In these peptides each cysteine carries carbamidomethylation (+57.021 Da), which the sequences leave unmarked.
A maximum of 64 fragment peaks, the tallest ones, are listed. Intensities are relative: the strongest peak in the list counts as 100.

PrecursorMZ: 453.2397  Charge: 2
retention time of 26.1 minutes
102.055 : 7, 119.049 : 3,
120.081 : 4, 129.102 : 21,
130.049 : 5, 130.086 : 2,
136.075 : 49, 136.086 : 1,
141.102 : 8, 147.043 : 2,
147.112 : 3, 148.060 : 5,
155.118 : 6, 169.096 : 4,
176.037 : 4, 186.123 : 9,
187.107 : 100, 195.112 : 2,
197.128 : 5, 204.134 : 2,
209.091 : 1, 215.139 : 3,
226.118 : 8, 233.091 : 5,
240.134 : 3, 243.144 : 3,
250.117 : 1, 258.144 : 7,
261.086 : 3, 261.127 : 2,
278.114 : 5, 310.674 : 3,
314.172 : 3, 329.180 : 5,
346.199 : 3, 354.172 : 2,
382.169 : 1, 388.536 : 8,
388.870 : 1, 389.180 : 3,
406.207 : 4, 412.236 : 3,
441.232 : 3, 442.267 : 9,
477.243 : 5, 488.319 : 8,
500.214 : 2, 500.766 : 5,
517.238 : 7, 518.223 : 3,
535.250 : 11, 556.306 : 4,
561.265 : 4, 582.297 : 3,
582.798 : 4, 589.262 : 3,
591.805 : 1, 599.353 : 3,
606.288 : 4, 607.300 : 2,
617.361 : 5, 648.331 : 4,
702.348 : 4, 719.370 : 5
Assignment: YNKEIAPA
Reliability: 95%
Mods: none
Precursor mass error: -0.6 ppm
Share of listed intensity explained: 57%
Bond coverage: 5 of 7
Peptide ends: one end was not made by the enzyme
Stretches of unproven order: Y1-N2, P7-A8
Peaks accounted for: E immonium (102.055), Y immonium (136.075), y2-H2O (169.096), y2 (187.107), y3-H2O (240.134), int NK (243.144), a2 (250.117), y3 (258.144), b2-NH3 (261.086), b2 (278.114), int EIA (314.172), b3-NH3 (389.180), b3 (406.207), int KEIA (442.267), b4-H2O (517.238), b4-NH3 (518.223), b4 (535.250), b5 (648.331), b6-NH3 (702.348), b6 (719.370)

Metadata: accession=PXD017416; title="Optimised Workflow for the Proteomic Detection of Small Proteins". In terms of species, the sample is from Bacillus subtilis subsp. subtilis str. 168. Recorded for this sample: strain: 168 trp+; material: cells (intracellular proteins); extract: Lys-C digest; method: Q Exactive, HCD. The spectra were recorded with HCD fragmentation.